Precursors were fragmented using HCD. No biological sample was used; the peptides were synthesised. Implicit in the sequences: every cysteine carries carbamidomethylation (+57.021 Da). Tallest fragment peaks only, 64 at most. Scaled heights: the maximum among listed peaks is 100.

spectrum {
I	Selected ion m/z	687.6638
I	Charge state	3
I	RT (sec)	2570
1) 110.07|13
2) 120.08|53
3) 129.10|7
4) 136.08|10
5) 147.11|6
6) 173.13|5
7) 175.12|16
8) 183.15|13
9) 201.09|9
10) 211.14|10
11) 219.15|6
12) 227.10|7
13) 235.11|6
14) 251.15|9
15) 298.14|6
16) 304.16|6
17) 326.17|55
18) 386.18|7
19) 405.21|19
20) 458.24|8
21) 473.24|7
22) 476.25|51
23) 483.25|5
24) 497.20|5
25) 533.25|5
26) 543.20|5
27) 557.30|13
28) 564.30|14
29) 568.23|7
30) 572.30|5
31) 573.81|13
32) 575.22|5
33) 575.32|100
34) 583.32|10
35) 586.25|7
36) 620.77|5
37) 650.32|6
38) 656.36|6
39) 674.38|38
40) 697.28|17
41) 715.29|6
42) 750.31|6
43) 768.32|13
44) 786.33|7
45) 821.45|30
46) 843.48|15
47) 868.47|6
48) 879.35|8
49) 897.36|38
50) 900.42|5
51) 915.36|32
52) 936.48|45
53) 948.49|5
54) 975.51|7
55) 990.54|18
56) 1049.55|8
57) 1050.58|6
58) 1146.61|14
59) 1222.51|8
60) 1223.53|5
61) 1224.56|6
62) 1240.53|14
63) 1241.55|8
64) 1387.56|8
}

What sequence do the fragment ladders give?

The neutral mass calculated from the precursor m/z 687.6638 and charge 3+ is 2059.970 Da.

Beginning at water plus a proton (19.018), read the y ions from the C-terminus:
y1 175.12: +156.10 = R
y2 304.16: +129.04 = E
y3 405.21: +101.05 = T
y4 476.25: +71.04 = A
y5 575.32: +99.07 = V
y6 674.38: +99.06 = V
y7 821.45: +147.07 = F
y8 936.48: +115.03 = D
y9 1049.55: +113.07 = L/I
y10 1146.61: +97.06 = P
End of the y ladder to MH+: 914.37 = a stretch of undetermined residues

Reading from the N-terminal end, the b series starts at a proton (1.007):
b ion 586.25: +585.24 = a stretch of undetermined residues
b ion 715.29: +129.04 = E
b ion 786.33: +71.04 = A
b ion 915.36: +129.03 = E
b ion 1240.53: +325.17 = a stretch of undetermined residues

Putting the steps together: [gap 585.24]EAEPLDFVVATER. This is not a full sequence. Leu and Ile weigh the same, so both are written L.

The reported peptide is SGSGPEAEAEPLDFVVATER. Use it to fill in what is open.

585.24: SGSGPEA, 585.239 by calculation
Calculated mass 2059.970 Da; observed 2059.970 Da.

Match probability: 0.99
Annotation: 175.12 (y1), 304.16 (y2), 405.21 (y3), 476.25 (y4), 575.32 (y5), 674.38 (y6), 821.45 (y7), 936.48 (y8), 1049.55 (y9), 1146.61 (y10), 573.81 (y10^2+), 586.25 (b7), 715.29 (b8), 786.33 (b9), 915.36 (b10), 1240.53 (b13), 458.24 (y4-H2O), 557.30 (y5-H2O), 656.36 (y6-H2O), 497.20 (b6-H2O), 568.23 (b7-H2O), 697.28 (b8-H2O), 768.32 (b9-H2O), 897.36 (b10-H2O), 1222.51 (b13-H2O), 183.15 (internal PL-CO), 201.09 (internal EA), 211.14 (internal PL), 227.10 (internal PE), 298.14 (internal PEA), 326.17 (internal PLD), 473.24 (internal PLDF), 120.08 (immonium F)